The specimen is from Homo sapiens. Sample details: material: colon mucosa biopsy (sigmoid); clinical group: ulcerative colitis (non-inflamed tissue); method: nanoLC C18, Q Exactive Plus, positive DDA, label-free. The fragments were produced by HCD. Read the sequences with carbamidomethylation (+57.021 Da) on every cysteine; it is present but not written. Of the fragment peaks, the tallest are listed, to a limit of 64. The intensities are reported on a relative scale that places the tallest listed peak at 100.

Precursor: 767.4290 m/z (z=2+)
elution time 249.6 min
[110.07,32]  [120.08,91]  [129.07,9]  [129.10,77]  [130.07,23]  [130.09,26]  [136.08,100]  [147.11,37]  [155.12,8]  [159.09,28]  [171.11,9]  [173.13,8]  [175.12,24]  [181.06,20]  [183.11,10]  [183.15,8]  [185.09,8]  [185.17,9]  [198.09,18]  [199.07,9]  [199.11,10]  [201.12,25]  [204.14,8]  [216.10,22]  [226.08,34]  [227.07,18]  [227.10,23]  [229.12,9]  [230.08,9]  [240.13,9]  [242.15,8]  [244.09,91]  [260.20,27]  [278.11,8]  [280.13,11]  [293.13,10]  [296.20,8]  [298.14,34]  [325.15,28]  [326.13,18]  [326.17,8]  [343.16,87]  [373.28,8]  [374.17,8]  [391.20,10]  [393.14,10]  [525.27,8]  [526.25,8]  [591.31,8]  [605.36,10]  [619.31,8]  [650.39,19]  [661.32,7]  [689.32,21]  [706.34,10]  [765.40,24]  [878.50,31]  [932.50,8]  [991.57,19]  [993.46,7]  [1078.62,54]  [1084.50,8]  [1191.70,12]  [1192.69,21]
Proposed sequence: QDVLSLLDNYLIK (high)
Mods: none | Formula: C70H116N16O22 | Monoisotopic mass: 1532.8450 Da | Mass error: -1.0 ppm | Matched intensity: 61% | Cleavages seen: 10 of 12 | Order taken from the database: Q1-D2, N9-Y10
Ion assignments:
[110.07,32] [?]  [120.08,91] [?]  [129.07,9] [?]  [129.10,77] [y1-H2O]  [130.07,23] [?]  [130.09,26] [y1-NH3]  [136.08,100] [imm(Y)]  [147.11,37] [y1]  [155.12,8] [?]  [159.09,28] [?]  [171.11,9] [?]  [173.13,8] [internal LS-CO]  [175.12,24] [?]  [181.06,20] [?]  [183.11,10] [internal LS-H2O]  [183.15,8] [?]  [185.09,8] [?]  [185.17,9] [?]  [198.09,18] [?]  [199.07,9] [?]  [199.11,10] [?]  [201.12,25] [internal LS]  [204.14,8] [?]  [216.10,22] [a2]  [226.08,34] [b2-H2O]  [227.07,18] [b2-NH3]  [227.10,23] [?]  [229.12,9] [internal LD]  [230.08,9] [internal DN]  [240.13,9] [?]  [242.15,8] [?]  [244.09,91] [b2]  [260.20,27] [y2]  [278.11,8] [internal NY]  [280.13,11] [?]  [293.13,10] [?]  [296.20,8] [?]  [298.14,34] [?]  [325.15,28] [b3-H2O]  [326.13,18] [b3-NH3]  [326.17,8] [?]  [343.16,87] [b3]  [373.28,8] [y3]  [374.17,8] [?]  [391.20,10] [internal NYL]  [393.14,10] [internal DNY]  [525.27,8] [b5-H2O]  [526.25,8] [b5-NH3]  [591.31,8] [?]  [605.36,10] [?]  [619.31,8] [?]  [650.39,19] [y5]  [661.32,7] [?]  [689.32,21] [?]  [706.34,10] [?]  [765.40,24] [y6]  [878.50,31] [y7]  [932.50,8] [?]  [991.57,19] [y8]  [993.46,7] [?]  [1078.62,54] [y9]  [1084.50,8] [?]  [1191.70,12] [y10]  [1192.69,21] [?]